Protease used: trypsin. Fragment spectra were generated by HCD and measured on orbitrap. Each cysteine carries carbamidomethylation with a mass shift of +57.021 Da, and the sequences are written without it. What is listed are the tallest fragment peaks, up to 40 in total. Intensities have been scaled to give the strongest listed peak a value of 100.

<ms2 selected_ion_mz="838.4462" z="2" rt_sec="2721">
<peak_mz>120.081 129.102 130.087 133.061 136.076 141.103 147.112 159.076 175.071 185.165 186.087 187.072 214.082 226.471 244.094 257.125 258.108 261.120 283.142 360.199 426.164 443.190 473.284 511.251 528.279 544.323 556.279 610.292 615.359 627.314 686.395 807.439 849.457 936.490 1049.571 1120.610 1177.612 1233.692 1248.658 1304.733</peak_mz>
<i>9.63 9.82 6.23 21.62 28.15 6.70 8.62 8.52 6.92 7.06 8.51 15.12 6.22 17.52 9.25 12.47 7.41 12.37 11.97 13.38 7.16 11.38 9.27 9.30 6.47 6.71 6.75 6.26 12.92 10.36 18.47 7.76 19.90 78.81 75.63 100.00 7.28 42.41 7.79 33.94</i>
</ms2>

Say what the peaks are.
y4 at 360.20 | y5 +I at 473.28 | y6 +A at 544.32 | y7 +A at 615.36 | y8 +A at 686.40 | y9 +Y at 849.46 | y10 +S at 936.49 | y11 +L at 1049.57 | y12 +A at 1120.61 | y13 +L at 1233.69 | y14 +A at 1304.73 | b2 +GE at 187.07 | b3 +G at 244.09 | b5 +QA at 443.19 | b6 +L at 556.28 | b7 +A at 627.31 | b5-17 at 426.16 | b7-17 at 610.29 | a2 at 159.08 | a6 at 528.28 | int(GQ) at 186.09 | int(GQA) at 257.13 | imm(Y) at 136.08

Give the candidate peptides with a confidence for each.
GEGQALALSYAAAIGGAR [fairly confident, 90%]

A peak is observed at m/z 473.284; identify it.
Identity of m/z 473.284: y5 - the last 5 residues (IGGAR), charge 1+.

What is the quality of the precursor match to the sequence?
Theoretical m/z 838.4417; mass error +5.3 ppm.